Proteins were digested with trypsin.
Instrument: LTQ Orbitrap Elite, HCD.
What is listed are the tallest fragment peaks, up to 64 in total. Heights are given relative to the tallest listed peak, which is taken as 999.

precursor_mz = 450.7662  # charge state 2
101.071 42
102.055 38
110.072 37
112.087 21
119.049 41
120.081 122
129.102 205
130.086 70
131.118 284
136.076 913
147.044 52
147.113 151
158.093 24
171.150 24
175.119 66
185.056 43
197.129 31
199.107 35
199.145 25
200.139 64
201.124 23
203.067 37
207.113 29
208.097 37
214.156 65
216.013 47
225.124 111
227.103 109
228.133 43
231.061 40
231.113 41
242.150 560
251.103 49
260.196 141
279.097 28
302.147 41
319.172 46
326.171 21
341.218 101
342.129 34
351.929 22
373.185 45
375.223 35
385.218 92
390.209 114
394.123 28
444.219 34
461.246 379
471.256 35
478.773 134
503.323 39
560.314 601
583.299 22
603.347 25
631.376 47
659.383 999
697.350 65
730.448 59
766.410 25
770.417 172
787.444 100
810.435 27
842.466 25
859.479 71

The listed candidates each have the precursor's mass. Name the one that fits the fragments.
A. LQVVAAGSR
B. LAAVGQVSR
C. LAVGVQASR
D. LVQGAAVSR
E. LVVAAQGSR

A, sequence LQVVAAGSR.

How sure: confident, 99%
Ions assigned: 175.119 is y(1); 319.172 is y(3); 390.209 is y(4); 461.246 is y(5); 560.314 is y(6); 659.383 is y(7); 787.444 is y(8); 242.150 is b(2); 341.218 is b(3); 158.093 is y(1)-17; 302.147 is y(3)-17; 373.185 is y(4)-17; 444.219 is y(5)-17; 770.417 is y(8)-17; 385.218 is y(8)-18(2+); 225.124 is b(2)-17; 214.156 is a(2); 171.150 is internal VV-28; 199.145 is internal VV; 200.139 is internal QV-28; 228.133 is internal QV; 101.071 is immonium Q; 112.087 is immonium R-17